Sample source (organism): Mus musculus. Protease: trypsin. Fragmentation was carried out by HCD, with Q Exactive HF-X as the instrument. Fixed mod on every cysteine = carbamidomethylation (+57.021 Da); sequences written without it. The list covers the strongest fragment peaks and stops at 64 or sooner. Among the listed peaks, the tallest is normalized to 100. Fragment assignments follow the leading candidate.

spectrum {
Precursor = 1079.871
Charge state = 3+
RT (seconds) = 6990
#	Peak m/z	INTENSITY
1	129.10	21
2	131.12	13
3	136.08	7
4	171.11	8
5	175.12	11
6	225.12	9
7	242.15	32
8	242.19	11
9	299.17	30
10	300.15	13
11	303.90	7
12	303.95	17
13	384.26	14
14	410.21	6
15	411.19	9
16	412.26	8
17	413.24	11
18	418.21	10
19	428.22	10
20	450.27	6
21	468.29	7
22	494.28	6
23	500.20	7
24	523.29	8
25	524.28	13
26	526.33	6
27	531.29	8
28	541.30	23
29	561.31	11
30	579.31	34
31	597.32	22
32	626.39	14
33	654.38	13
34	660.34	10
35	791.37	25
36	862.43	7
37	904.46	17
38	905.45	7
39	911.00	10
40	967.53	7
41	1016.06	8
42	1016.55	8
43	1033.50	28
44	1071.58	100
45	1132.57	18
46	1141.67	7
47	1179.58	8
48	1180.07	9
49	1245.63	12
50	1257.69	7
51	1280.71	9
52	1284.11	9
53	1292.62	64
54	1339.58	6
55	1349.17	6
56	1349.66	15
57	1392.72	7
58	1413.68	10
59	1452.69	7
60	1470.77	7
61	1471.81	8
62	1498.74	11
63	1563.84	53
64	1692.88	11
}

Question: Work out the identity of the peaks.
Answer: 175.12 is y1, 418.21 is y3, 531.29 is y4, 660.34 is y5, 791.37 is y6, 904.46 is y7, 1033.50 is y8, 1132.57 is y9, 1392.72 is y11, 1179.58 is y20 2+, 1292.62 is y22 2+, 1349.17 is y23 2+, 1413.68 is y24 2+, 1498.74 is y26 2+, 242.15 is b2, 299.17 is b3, 412.26 is b4, 541.30 is b5, 654.38 is b6, 1284.11 is y22-NH3 2+, 225.12 is b2-NH3, 523.29 is b5-H2O, 524.28 is b5-NH3, 384.26 is a4, 626.39 is a6, 171.11 is int GI, 300.15 is int GIE, 413.24 is int GIEI, 428.22 is int QGIE, 136.08 is imm Y, 1349.66 is y23 2+ isotope

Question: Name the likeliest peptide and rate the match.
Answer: LQGIEIPEGTDYKADSQFLVEIMEINER
Posterior probability: 99%
Competing matches: none